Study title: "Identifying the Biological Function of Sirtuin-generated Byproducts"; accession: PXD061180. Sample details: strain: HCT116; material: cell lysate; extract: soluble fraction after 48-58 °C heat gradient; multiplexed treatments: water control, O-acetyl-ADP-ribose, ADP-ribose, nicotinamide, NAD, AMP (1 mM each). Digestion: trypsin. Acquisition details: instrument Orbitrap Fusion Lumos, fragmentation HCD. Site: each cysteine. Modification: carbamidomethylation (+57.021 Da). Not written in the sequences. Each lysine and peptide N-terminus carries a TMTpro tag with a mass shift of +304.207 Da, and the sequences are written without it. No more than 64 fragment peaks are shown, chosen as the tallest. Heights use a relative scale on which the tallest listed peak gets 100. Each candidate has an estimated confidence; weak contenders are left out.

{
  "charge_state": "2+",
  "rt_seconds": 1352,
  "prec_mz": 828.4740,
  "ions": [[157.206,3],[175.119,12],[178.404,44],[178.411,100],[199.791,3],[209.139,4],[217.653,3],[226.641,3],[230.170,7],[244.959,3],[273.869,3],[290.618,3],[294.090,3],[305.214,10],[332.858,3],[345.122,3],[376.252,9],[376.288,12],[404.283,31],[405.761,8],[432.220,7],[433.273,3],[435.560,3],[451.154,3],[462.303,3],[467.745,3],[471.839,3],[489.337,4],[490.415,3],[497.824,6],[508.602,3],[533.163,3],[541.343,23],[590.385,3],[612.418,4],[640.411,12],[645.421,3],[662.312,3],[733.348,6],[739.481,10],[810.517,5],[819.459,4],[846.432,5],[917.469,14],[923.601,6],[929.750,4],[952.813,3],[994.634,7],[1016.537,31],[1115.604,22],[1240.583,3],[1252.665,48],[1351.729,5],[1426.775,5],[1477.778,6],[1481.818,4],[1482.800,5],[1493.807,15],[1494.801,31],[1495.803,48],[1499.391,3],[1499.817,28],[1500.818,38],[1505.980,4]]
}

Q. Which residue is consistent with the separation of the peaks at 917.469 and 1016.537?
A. The two peaks differ by 99.068; this matches valine (V), residue mass 99.068.

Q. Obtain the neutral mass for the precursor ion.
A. Result 1654.933 Da; calc: (m/z − 1.00728) × 2.

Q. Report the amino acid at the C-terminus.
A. Arginine, written R.

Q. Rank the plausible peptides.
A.
* VHVVALATEQER (0.99)

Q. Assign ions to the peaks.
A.
- y1, 175.119
- intact tag, 305.214
- a1, 376.288
- b1, 404.283
- y3, 432.220
- b6++, 462.303
- b7++, 497.824
- b2, 541.343
- a3, 612.418
- b3, 640.411
- y5, 662.312
- y6, 733.348
- b4, 739.481
- b5, 810.517
- y7, 846.432
- y8, 917.469
- b6, 923.601
- b7, 994.634
- y9, 1016.537
- y10, 1115.604
- y11, 1252.665
- b11, 1481.818

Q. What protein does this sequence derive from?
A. Autophagy-related protein 101 (ATG101, Q9BSB4), residues 126 to 137.

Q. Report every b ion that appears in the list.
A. b1, b2, b3, b4, b5, b6, b7 and b11.

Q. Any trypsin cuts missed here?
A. No site was missed.